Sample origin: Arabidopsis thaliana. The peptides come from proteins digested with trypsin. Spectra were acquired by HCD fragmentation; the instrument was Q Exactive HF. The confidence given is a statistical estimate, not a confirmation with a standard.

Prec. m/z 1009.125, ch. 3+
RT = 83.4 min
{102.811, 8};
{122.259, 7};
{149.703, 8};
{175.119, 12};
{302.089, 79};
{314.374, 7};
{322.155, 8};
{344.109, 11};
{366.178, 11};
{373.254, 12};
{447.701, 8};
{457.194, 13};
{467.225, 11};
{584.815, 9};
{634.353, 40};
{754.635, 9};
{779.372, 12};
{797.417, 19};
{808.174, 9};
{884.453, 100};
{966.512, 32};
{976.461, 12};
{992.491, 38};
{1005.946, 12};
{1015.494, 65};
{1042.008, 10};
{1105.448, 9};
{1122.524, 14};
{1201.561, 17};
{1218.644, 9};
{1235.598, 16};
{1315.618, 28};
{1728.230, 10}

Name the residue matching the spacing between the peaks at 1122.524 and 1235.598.
It works out to 113.074, which fits leucine or isoleucine (L/I) (residue mass 113.084).

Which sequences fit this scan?
1. DLHTPSQSQQLGSDSENWMSYSSSVVR | firm, 99%

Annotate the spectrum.
mz,ion
175.119,y1
366.178,b3
373.254,y3
467.225,b4
634.353,y6
779.372,b7
797.417,y7
884.453,y8
976.461,b9-18
1005.946,b18(2+)
1015.494,y9
1122.524,b10
1201.561,y10
1235.598,b11
1315.618,y11